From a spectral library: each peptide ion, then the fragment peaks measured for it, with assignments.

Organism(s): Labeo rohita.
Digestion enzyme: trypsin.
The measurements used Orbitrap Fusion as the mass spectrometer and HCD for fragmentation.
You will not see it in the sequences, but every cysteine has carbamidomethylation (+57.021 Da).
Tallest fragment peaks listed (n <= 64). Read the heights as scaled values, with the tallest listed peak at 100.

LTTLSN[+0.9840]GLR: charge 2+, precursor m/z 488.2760
101.070 5
110.070 9
120.080 19
125.106 5
129.101 54
133.042 5
136.075 5
142.121 18
143.116 6
145.096 5
147.111 7
152.106 9
169.132 12
173.091 15
173.127 5
173.460 8
173.478 39
175.117 26 y1
183.112 8
185.090 5 TT-H2O internal
185.127 11
187.143 68 a2
197.127 25 b2-H2O
200.138 25
203.100 5 TT internal
215.137 31 b2
221.126 9
223.105 10
228.132 20
233.130 6
252.169 6
268.164 7
280.164 15
286.174 16
298.174 31 b3-H2O
304.185 7
311.204 5
339.200 14
345.221 53 y3
350.682 6
357.210 5
372.203 15 y7-H2O++
413.721 28
460.247 24 y4
470.290 7
471.218 5
493.239 6
517.271 8
529.262 4 y5-H2O
547.278 98 y5
564.283 5
616.336 8
635.318 18
660.361 47 y6
715.403 6
717.383 5
732.348 5
743.395 7 y7-H2O
748.401 36
761.407 100 y7
819.437 22
826.433 6
862.452 33 y8
872.441 6
Match confidence: 99%

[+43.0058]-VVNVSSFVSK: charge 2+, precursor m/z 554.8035
108.518 4
110.230 3
112.057 4
115.078 7
115.086 70 a1
115.919 3
120.080 11 Imm-F
126.625 4
129.101 14 y1-H2O
143.080 60 b1
143.116 6
143.562 5
147.112 13 y1
150.507 5
159.111 6
171.148 18
173.466 100
173.485 27
186.123 13 VN-CO internal
199.142 9
199.179 35
201.085 11
201.121 11
214.117 25 VN internal
218.148 9
227.174 23
229.115 6
234.143 27 y2
242.148 24 b2
260.194 7
268.164 7
300.038 6
300.156 7
304.128 7 SSF-H2O internal
313.185 16 VNV internal
314.170 8
322.139 8 SSF internal
333.209 9 y3
356.190 19 b3
390.200 6
397.163 8
427.255 8
480.281 11 y4
517.242 7
560.301 11
567.307 10 y5
570.182 7
631.337 21
654.342 64 y6
744.423 19
753.408 30 y7
849.450 8
850.426 13 y8-NH3
867.450 54 y8
939.366 7
966.516 36 y9
1090.685 7
Match confidence: 85%

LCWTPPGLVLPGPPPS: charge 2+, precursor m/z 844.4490
120.080 5
126.054 2
127.085 2 PG-CO internal
129.102 2
130.064 2
131.117 5
136.074 3
136.396 2
142.826 2
155.080 10 PG internal
159.091 7 Imm-W
173.468 31
173.487 4
183.148 2
195.111 5 PP internal
203.101 14 y2
225.027 2
231.051 2
252.132 9 PPG internal
257.093 4
268.165 3 PGL internal
269.160 5
274.120 35 b2
288.131 4 WT internal
300.153 61 y3
327.371 2
337.222 6
349.185 8 PGPP internal
365.215 13 PPGL internal
367.228 4 PGLV internal
369.188 3
379.195 2 y4-H2O
397.157 2
397.205 80 y4
432.194 3
436.291 4
448.163 3 CWT internal
454.226 12 y5
460.198 8 b3
464.283 25 PPGLV internal
470.235 6
504.391 2
512.766 3
543.231 5 b4-H2O
549.371 9
551.278 100 y6
561.245 8 b4
577.366 37 PPGLVL internal
660.408 3
664.361 37 y7
678.418 4
690.447 3
714.877 3
731.440 13
925.458 7 b8
1007.518 3
1024.520 13 b9
1030.584 3 y11
1119.586 4 b10-H2O
1127.631 34 y12
1137.603 12 b10
1233.608 3
1291.665 6 b12
1389.745 3
Match confidence: 99%

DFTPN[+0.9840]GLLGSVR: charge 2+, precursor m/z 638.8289
102.790 2
103.346 3
107.915 2
108.022 2
120.080 24 Imm-F
129.101 10
136.075 6
143.117 6
147.112 8
173.127 14
173.473 54
175.117 6 y1
183.149 4
185.092 4 PN[+0.9840]-CO internal
201.122 5
213.086 4 PN[+0.9840] internal
215.138 4
215.389 4
235.106 64 a2
258.143 4 LGS internal
263.101 37 b2
270.105 5 PN[+0.9840]G internal
318.142 6
337.192 5
364.147 11 b3
371.693 4
381.612 4
418.239 23 y4
457.256 36 y9++
507.775 9 y10++
531.320 17 y5
644.400 4 y6
701.427 25 y7
757.421 6
816.451 18 y8
892.506 5
913.503 100 y9
990.470 6
1014.555 11 y10
Match confidence: 99%